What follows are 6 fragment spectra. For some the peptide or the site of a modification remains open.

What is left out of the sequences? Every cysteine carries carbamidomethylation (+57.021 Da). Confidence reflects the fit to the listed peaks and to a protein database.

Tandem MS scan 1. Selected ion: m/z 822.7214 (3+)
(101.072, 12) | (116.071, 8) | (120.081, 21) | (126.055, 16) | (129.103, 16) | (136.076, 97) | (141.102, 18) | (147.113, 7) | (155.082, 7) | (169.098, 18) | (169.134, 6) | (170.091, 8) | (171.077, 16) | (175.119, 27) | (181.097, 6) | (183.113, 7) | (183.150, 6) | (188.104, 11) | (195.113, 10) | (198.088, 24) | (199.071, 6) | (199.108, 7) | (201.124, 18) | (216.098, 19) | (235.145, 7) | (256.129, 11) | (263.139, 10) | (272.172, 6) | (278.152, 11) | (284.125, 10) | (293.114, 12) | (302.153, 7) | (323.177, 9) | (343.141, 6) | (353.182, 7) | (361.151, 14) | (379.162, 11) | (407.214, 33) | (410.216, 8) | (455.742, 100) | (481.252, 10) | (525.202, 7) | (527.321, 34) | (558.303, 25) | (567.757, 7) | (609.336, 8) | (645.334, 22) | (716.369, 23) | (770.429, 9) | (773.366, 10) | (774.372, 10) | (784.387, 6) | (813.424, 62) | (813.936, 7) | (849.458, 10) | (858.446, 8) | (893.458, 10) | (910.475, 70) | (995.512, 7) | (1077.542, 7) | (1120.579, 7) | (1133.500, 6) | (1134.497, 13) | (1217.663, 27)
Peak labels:
455.742  y9++
136.076  Imm-Y
910.475  y9
813.424  y8
407.214  y8++
1217.663  y12
175.119  y1
558.303  y5
198.088  b2-H2O
716.369  y7
645.334  y6
216.098  b2
141.102  internal-PA-CO
169.098  internal-PA
361.151  b3-H2O
293.114  internal-YE
101.072  a1
256.129  internal-ASP
188.104  a2
379.162  b3
195.113  internal-PP
849.458  y17-H3PO4++
770.429  y15-H3PO4++
609.336  y12++
353.182  internal-PPAS
813.936  y16-H3PO4++
995.512  y19-H3PO4++
525.202  b4-NH3
199.071  b2-NH3
Suggested sequence: QSYYEASPRS[Phospho]PPLPPASPSAQR
Assignment confidence: probable, 90%
Not ruled out: QSYYEAS[Phospho]PRSPPLPPASPSAQR [outside chance, 10%]
Calculated mass: 2465.1377 Da
Measured neutral mass: 2465.142 Da

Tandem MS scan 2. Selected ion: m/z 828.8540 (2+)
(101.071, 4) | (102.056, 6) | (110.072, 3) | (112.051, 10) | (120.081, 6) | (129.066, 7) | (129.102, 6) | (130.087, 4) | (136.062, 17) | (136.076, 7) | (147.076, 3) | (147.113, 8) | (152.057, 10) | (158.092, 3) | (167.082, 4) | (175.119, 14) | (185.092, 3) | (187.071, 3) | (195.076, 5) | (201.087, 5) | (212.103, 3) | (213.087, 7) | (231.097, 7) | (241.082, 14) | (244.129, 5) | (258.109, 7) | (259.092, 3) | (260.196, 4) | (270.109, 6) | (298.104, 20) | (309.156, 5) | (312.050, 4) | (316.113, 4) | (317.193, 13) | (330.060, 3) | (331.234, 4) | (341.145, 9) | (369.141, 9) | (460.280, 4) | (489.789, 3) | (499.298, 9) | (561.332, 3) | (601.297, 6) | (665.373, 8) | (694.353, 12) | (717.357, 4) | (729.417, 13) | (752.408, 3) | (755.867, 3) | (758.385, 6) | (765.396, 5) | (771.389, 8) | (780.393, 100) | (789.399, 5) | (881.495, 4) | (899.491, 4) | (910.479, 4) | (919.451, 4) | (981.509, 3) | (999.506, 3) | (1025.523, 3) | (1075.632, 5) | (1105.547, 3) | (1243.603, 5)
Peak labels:
298.104  b3-H2O
241.082  b2-H2O
729.417  y7
369.141  b4-H2O
147.113  y1
231.097  a2
258.109  internal-EGA
102.056  a1
129.102  y1-H2O
1243.603  y13-H3PO4
331.234  y3
316.113  b3
899.491  y9-H3PO4
460.280  y4
130.087  y1-NH3
260.196  y2
561.332  y5
259.092  b2
Suggested sequence: EEGAEGSTS[Phospho]PATEALK
Assignment confidence: favoured, 65%
Not ruled out: EEGAEGST[Phospho]SPATEALK [outside chance, 15%]; EEGAEGS[Phospho]TSPATEALK [outside chance, 15%]
Measured neutral mass: 1655.693 Da

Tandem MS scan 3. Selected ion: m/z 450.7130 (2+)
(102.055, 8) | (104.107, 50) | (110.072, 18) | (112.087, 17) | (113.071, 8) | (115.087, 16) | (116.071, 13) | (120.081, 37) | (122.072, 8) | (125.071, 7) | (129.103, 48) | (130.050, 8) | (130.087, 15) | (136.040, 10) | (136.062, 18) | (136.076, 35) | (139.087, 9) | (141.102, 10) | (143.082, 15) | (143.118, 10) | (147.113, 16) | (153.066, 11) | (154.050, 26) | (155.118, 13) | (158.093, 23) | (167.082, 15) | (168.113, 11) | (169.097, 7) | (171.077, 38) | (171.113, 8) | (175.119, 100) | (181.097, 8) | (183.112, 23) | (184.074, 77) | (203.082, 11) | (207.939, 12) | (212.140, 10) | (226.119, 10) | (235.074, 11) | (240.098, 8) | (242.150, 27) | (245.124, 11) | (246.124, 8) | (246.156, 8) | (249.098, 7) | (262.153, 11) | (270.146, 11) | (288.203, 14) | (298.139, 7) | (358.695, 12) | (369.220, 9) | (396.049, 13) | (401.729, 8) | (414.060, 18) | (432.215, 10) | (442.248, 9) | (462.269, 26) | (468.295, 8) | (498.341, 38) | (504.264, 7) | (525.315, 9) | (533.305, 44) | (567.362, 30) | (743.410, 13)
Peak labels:
175.119  y1
533.305  y5
462.269  y4
158.093  y1-NH3
112.087  Imm-R-NH3
262.153  y2
245.124  y2-NH3
270.146  b3-H3PO4
401.729  prec-H3PO4++
Suggested sequence: SS[Phospho]LASLSR
Assignment confidence: uncertain, 55%
Not ruled out: S[Phospho]SLASLSR [uncertain, 40%]
Measured neutral mass: 899.411 Da

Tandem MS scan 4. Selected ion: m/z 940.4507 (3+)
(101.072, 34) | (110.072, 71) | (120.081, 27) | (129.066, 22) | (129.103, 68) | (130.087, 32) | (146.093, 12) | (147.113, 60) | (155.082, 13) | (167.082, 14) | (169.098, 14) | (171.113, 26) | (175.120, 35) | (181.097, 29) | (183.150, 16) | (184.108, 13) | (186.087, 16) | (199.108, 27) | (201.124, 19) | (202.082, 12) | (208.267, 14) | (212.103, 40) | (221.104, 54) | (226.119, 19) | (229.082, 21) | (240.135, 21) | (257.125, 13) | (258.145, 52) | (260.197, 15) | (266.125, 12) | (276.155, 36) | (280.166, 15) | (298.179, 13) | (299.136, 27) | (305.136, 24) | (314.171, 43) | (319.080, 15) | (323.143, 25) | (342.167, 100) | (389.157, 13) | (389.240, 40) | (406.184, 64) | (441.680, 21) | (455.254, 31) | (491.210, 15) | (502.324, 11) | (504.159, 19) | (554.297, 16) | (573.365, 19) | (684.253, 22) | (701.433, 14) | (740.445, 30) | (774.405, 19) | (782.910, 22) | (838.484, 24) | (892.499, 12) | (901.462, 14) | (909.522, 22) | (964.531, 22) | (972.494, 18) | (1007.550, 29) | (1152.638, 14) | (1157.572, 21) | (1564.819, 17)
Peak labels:
110.072  Imm-H
129.103  y1-H2O
406.184  b4-H3PO4
147.113  y1
258.145  y2-H2O
212.103  internal-PN
389.240  y3
276.155  y2
101.072  Imm-Q
130.087  y1-NH3
455.254  y8++
181.097  internal-PT-H2O
199.108  internal-PT
299.136  internal-PNS
171.113  internal-VA
323.143  b3
305.136  b3-H2O
838.484  y7
782.910  y15++
909.522  y8
684.253  b6-H2O
129.066  internal-AG
441.680  b8-H2O++
1157.572  b12-H3PO4
504.159  b4
573.365  y5
226.119  internal-QP
774.405  y15-NH3++
201.124  internal-TV
972.494  b10-H3PO4
1564.819  y15
554.297  internal-PTVAGQ
186.087  b2
319.080  internal-HT[Phospho]
280.166  internal-PTV-H2O
491.210  b9-H2O++
901.462  b9-H3PO4
701.433  y6
1152.638  y11
257.125  internal-AGQ
184.108  internal-PN-CO
298.179  internal-PTV
202.082  internal-NS
266.125  internal-HQ
892.499  y8-NH3
502.324  y4
Suggested sequence: NAHT[Phospho]PTPTVAGQPNSNGSVAHQAIIEK
Assignment confidence: secure, 98%
Not ruled out: n/a
Calculated mass: 2818.3399 Da
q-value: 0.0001
Measured neutral mass: 2818.330 Da

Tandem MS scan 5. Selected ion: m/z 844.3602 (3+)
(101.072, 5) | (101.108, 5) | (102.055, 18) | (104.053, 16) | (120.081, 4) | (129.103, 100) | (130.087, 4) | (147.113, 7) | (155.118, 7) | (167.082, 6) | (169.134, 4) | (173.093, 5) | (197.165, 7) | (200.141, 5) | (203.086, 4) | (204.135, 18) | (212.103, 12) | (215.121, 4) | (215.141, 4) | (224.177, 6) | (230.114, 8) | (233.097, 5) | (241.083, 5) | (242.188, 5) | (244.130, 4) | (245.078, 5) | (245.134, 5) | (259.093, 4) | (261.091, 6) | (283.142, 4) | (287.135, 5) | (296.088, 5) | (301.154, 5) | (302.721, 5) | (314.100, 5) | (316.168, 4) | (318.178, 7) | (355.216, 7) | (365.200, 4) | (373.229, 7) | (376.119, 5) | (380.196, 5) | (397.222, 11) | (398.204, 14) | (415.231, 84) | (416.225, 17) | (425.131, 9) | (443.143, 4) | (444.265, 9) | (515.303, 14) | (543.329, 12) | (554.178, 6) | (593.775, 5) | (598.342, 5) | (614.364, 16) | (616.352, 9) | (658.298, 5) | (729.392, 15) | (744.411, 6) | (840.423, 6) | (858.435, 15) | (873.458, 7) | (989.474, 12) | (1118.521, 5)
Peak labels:
129.103  y1-H2O
415.231  y4
102.055  Imm-E
204.135  y2
614.364  y6
104.053  Imm-M
729.392  y7
858.435  y8
515.303  b5
398.204  y4-NH3
543.329  y5
989.474  y9
212.103  internal-PN
397.222  y4-H2O
444.265  b4
616.352  b6
230.114  internal-TQ
355.216  b3-H2O
873.458  b8
373.229  b3
318.178  y3
147.113  y1
744.411  b7
261.091  internal-EM
840.423  y8-H2O
224.177  b2-H2O
658.298  b12-H3PO4++
245.078  internal-DE
233.097  internal-EM-CO
241.083  internal-EE-H2O
173.093  internal-AT
200.141  internal-AK
245.134  internal-LM
301.154  y3-NH3
101.072  Imm-Q
598.342  b6-H2O
242.188  b2
593.775  b11-H3PO4++
376.119  internal-MED
101.108  a1
1118.521  y10
244.130  internal-AAT
130.087  y1-NH3
259.093  internal-EE
203.086  internal-MA
316.168  internal-LMA
365.200  y7++
Suggested sequence: KLMAATQEES[Phospho]DEEMEDAKPNGK
Assignment confidence: secure, 99%
Not ruled out: n/a
Calculated mass: 2530.0605 Da
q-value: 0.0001
Measured neutral mass: 2530.059 Da

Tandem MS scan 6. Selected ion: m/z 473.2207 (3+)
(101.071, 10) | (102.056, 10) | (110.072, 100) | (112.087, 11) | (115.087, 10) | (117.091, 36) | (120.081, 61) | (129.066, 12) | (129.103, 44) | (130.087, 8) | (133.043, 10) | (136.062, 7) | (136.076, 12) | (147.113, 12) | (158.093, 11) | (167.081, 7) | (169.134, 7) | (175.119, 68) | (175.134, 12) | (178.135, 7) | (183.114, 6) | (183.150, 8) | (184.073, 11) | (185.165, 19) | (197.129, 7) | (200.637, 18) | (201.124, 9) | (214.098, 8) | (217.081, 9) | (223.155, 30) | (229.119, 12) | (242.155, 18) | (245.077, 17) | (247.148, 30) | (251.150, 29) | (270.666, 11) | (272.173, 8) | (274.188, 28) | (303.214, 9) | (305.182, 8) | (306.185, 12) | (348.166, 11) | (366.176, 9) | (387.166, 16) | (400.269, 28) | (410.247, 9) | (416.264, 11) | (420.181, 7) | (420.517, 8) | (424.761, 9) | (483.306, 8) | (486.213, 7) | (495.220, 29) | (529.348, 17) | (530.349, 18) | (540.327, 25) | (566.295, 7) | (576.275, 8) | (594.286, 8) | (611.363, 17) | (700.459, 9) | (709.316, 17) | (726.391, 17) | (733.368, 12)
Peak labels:
110.072  Imm-H
175.119  y1
223.155  a2
251.150  b2
495.220  b4
400.269  y3
540.327  y5-H3PO4
242.155  y4-H3PO4++
200.637  y3++
726.391  y7-H3PO4
611.363  y6-H3PO4
709.316  b6
245.077  internal-DE
306.185  y6-H3PO4++
229.119  internal-LD
129.066  internal-AG
158.093  y1-NH3
112.087  Imm-R-NH3
348.166  b3-H2O
270.666  y5-H3PO4++
101.071  internal-AG-CO
102.056  Imm-E
201.124  internal-LD-CO
366.176  b3
303.214  y2
217.081  internal-DE-CO
483.306  y4-H3PO4
576.275  b5-H2O
594.286  b5
566.295  a5
Suggested sequence: HLDEVDAGT[Phospho]PKR
Assignment confidence: secure, 99%
Not ruled out: n/a
Calculated mass: 1416.6399 Da
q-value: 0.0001
Measured neutral mass: 1416.640 Da

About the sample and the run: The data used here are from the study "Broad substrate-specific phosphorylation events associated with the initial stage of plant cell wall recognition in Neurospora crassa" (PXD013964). The specimen is from Neurospora crassa. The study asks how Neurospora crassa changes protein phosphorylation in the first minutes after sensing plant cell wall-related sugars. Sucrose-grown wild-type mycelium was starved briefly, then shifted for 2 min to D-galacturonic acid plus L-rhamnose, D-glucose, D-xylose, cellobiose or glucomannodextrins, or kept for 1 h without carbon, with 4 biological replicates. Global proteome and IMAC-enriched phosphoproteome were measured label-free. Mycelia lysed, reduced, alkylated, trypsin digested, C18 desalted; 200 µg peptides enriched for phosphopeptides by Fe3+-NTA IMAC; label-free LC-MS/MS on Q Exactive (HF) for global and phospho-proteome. The digestion used trypsin.